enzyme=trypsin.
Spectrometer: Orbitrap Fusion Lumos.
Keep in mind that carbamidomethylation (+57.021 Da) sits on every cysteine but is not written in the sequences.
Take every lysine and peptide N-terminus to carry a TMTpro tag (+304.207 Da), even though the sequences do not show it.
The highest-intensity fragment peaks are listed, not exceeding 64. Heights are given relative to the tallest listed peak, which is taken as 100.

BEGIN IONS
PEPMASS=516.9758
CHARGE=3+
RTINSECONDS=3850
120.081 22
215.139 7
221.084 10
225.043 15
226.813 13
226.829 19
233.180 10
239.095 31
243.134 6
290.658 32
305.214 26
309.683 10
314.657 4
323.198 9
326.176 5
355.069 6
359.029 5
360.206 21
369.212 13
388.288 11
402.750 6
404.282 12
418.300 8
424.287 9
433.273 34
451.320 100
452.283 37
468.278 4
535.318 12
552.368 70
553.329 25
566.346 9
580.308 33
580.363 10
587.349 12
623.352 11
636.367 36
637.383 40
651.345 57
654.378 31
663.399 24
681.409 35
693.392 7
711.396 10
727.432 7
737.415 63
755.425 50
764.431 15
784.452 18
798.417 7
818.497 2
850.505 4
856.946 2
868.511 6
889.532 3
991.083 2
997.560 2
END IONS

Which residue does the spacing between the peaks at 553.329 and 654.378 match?
The distance between the peaks is 101.049, which fits the residue mass of threonine (T), 101.048.

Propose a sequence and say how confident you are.
1. FTTTLETK: 99%

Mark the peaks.
y1 451.320, y2 552.368, y3 681.409, b1 452.283, b2 553.329, b3 654.378, b4 755.425, b5 868.511, b6 997.560, y3-H2O 663.399, b2-H2O 535.318, b3-H2O 636.367, b4-H2O 737.415, b5-H2O 850.505, a1 424.287, a4 727.432, int. TL 215.139, int. LE 243.134, immonium F 120.081, whole tag 305.214

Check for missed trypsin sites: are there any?
There are none.

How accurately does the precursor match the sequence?
Calculation gives m/z 516.9758, hence an error of 0.0 ppm.

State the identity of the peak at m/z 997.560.
The peak at m/z 997.560 is assigned to b6, which represents the first 6 residues (FTTTLE), charge 1+.

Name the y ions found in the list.
y1, y2 and y3.